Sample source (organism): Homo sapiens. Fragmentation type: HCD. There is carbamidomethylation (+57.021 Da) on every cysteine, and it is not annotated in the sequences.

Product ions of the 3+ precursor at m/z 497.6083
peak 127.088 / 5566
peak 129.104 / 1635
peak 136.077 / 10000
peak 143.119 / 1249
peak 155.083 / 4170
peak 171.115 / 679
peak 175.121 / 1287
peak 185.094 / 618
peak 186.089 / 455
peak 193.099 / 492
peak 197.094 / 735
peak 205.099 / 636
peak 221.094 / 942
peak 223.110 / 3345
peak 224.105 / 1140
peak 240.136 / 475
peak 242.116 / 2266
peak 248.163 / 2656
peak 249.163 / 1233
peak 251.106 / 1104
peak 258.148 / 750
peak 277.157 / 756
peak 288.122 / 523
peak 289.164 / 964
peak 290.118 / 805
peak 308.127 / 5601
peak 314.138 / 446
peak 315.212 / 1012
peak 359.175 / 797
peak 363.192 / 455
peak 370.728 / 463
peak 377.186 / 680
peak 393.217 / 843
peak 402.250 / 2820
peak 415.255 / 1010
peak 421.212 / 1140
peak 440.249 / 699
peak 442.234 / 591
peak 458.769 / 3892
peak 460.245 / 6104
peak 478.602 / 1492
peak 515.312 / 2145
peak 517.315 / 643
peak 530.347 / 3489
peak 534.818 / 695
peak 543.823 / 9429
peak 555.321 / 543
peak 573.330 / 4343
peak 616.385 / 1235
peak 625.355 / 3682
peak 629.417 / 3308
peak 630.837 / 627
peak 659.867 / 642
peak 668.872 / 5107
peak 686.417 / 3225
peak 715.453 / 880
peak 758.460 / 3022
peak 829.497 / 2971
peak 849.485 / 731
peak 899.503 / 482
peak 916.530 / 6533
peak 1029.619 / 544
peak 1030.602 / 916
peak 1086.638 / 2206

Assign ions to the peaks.
402.250: y3 +NRL | 530.347: y4 +K | 629.417: y5 +V | 315.212: y5++ | 758.460: y6 +E | 829.497: y7 +A | 415.255: y7++ | 916.530: y8 +S | 458.769: y8++ | 1029.619: y9 +L | 515.312: y9++ | 1086.638: y10 +G | 543.823: y10++ | 625.355: y11++ +Y | 668.872: y12++ +S | 478.602: y13+++ +P | 155.083: b2 +GP | 242.116: b3 +S | 370.728: y6-H2O++ | 899.503: y8-NH3 | 534.818: y10-H2O++ | 659.867: y12-H2O++ | 224.105: b3-H2O | 127.088: a2 | 143.119: GL-CO internal | 171.115: GL internal | 185.094: PS internal | 193.099: YG-CO internal | 221.094: YG internal | 223.110: SY-CO internal | 240.136: GLS-H2O internal | 251.106: SY internal | 258.148: GLS internal | 288.122: SAE internal | 290.118: SYG-H2O internal | 308.127: SYG internal | 421.212: SYGL internal | 136.077: imm Y

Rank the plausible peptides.
  GPSYGLSAEVKNRL - 0.99